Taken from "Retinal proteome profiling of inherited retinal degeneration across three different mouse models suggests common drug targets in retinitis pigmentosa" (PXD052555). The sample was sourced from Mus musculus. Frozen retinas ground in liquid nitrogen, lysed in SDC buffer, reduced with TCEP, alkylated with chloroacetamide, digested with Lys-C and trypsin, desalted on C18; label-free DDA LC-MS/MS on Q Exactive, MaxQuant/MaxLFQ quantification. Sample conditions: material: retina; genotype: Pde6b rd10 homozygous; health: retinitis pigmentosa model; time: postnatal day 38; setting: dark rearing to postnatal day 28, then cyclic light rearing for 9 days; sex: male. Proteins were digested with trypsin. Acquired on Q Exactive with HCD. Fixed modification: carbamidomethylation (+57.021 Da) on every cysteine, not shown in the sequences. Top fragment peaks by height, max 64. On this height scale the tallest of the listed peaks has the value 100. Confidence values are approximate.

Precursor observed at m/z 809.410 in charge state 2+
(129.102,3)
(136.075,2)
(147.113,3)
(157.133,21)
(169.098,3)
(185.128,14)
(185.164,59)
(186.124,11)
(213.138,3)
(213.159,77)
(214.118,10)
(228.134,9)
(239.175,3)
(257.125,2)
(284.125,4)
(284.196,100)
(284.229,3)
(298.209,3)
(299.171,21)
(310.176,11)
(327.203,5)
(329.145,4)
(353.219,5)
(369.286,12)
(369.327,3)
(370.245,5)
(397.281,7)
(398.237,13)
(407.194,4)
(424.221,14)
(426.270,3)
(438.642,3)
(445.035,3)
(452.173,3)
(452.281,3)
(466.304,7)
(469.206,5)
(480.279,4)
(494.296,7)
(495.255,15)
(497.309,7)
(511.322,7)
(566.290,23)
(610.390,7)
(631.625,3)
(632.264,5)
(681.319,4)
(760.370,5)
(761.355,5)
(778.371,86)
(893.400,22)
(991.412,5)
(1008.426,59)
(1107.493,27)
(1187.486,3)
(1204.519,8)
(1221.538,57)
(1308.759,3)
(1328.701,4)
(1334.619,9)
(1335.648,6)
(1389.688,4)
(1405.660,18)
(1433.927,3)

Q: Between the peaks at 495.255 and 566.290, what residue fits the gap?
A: Delta = 71.035; match: alanine (A) (residue mass 71.037).

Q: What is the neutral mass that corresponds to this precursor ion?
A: It is 1616.805 Da, since (m/z − 1.00728) × 2 gives that value.

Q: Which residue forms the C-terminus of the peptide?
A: Lysine, K.

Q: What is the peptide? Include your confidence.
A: VIAINVDDPDAANYK (very high)

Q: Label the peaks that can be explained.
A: y1 at 147.11, y2 at 310.18, y3 at 424.22, y4 at 495.26, y5 at 566.29, y6 at 681.32, y7 at 778.37, y8 at 893.40, y9 at 1008.43, y10 at 1107.49, y11 at 1221.54, y12 at 1334.62, y13 at 1405.66, b2 at 213.16, b3 at 284.20, b4 at 397.28, b5 at 511.32, b6 at 610.39, y1-H2O at 129.10, y3-NH3 at 407.19, y11-NH3 at 1204.52, b5-NH3 at 494.30, a2 at 185.16, a4 at 369.29, int(IA-CO) at 157.13, int(IA) at 185.13, int(NV-CO) at 186.12, int(NV) at 214.12, int(IN) at 228.13, int(AAN) at 257.13, int(PDA) at 284.13, int(AIN) at 299.17, int(INV) at 327.20, int(NVD) at 329.15, int(AINV) at 398.24, int(PDAAN) at 469.21, int(PDAANY) at 632.26, imm(Y) at 136.08